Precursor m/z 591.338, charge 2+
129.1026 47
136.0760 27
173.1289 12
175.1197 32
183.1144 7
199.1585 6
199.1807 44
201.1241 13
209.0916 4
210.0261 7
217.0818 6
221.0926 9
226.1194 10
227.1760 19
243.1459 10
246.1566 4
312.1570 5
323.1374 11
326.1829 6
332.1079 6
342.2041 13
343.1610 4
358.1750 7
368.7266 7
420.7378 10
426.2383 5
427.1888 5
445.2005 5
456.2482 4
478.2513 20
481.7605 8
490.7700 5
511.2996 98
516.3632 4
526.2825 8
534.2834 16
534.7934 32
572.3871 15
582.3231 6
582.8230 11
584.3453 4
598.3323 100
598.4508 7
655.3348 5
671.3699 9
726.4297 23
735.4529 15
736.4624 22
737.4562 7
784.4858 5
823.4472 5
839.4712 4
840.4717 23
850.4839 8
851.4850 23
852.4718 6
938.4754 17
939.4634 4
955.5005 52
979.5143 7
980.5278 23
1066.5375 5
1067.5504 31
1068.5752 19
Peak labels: 175.12 [y(1)], 199.18 [a(2)], 227.18 [b(2)], 243.15 [int(NK)], 246.16 [y(2)], 326.18 [y(3)-NH3], 342.20 [b(3)], 343.16 [int(LDN)], 358.18 [int(DNK)], 420.74 [y(8)^2+], 456.25 [b(4)], 478.25 [y(9)^2+], 511.30 [y(5)], 526.28 [y(10)-NH3^2+], 534.79 [y(10)^2+], 582.32 [p-H2O^2+], 582.82 [p-NH3^2+], 584.35 [b(5)], 598.33 [y(6)], 671.37 [b(6)], 726.43 [y(7)], 823.45 [y(8)-NH3], 839.47 [b(8)], 840.47 [y(8)], 938.48 [y(9)-NH3], 955.50 [y(9)], 1068.58 [y(10)]
Interpretation: ILDNKSPAPAR (0.99)
Modified residues: none
Formula: C51H88N16O16
Explained intensity: 59%
Bonds covered: 9 of 10
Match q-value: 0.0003
Measured neutral mass: 1180.661 Da
Specificity: one end was not made by the enzyme
Order not shown by the fragments: P7-A8

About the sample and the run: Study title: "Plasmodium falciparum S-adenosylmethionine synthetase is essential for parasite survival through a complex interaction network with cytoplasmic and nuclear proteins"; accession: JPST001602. Conditions of this sample: organism: Plasmodium falciparum; strain: NF54; extract: streptavidin pull-down of biotinylated proteins; method: nanoLC-MS/MS Orbitrap Exploris 480 DDA positive mode. enzyme=trypsin. Acquired with HCD fragmentation.